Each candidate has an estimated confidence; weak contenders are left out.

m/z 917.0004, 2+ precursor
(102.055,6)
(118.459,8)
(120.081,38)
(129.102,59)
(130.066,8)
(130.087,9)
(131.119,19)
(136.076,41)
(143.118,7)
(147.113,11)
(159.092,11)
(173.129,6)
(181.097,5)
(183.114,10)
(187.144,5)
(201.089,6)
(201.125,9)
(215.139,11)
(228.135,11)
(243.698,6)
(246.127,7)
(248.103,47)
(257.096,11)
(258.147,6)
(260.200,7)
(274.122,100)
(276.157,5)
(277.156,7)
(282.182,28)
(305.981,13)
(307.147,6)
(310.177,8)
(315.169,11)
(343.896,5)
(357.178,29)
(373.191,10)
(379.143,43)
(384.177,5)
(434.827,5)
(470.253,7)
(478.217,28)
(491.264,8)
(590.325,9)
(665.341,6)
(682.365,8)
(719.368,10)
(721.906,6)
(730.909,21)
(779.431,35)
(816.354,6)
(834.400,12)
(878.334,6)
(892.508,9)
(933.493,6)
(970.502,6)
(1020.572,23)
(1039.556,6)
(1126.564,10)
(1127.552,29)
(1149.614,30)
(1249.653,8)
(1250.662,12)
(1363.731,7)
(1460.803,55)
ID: LC(cam)VPTLEQIGAVELYK
Confidence: high
Molecular formula: C83H137N19O25S; Theoretical neutral mass: 1831.9754 Da; Precursor mass error: +5.9 ppm; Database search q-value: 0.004; Source protein: Aminotransferase (aspB, Q18BK6); Protein's organism: Clostridioides difficile; Observed mass: 1831.986 Da; Stretches of unproven order: L1-C2, P4-L6, G10-L14
Fragment annotation:
(102.055,6) <immonium E>
(118.459,8) <unassigned>
(120.081,38) <unassigned>
(129.102,59) <y1-H2O>
(130.066,8) <unassigned>
(130.087,9) <y1-NH3>
(131.119,19) <unassigned>
(136.076,41) <immonium Y>
(143.118,7) <unassigned>
(147.113,11) <y1>
(159.092,11) <unassigned>
(173.129,6) <unassigned>
(181.097,5) <unassigned>
(183.114,10) <unassigned>
(187.144,5) <unassigned>
(201.089,6) <unassigned>
(201.125,9) <unassigned>
(215.139,11) <unassigned>
(228.135,11) <int GAV>
(243.698,6) <unassigned>
(246.127,7) <a2>
(248.103,47) <unassigned>
(257.096,11) <unassigned>
(258.147,6) <unassigned>
(260.200,7) <unassigned>
(274.122,100) <b2>
(276.157,5) <unassigned>
(277.156,7) <unassigned>
(282.182,28) <unassigned>
(305.981,13) <unassigned>
(307.147,6) <unassigned>
(310.177,8) <y2>
(315.169,11) <unassigned>
(343.896,5) <unassigned>
(357.178,29) <int GAVE>
(373.191,10) <b3>
(379.143,43) <unassigned>
(384.177,5) <unassigned>
(434.827,5) <unassigned>
(470.253,7) <unassigned>
(478.217,28) <unassigned>
(491.264,8) <unassigned>
(590.325,9) <unassigned>
(665.341,6) <unassigned>
(682.365,8) <unassigned>
(719.368,10) <unassigned>
(721.906,6) <y13-H2O^2>
(730.909,21) <y13^2>
(779.431,35) <y7>
(816.354,6) <unassigned>
(834.400,12) <unassigned>
(878.334,6) <unassigned>
(892.508,9) <y8>
(933.493,6) <unassigned>
(970.502,6) <unassigned>
(1020.572,23) <y9>
(1039.556,6) <unassigned>
(1126.564,10) <unassigned>
(1127.552,29) <unassigned>
(1149.614,30) <y10>
(1249.653,8) <unassigned>
(1250.662,12) <unassigned>
(1363.731,7) <unassigned>
(1460.803,55) <y13>

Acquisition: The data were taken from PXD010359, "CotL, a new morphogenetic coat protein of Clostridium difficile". Sample from Clostridioides difficile 630. Recorded for this sample: strain: 630; material: spores; extract: total spore proteins, urea 8 M. Digestion enzyme: trypsin. Acquisition: HCD on Q Exactive HF.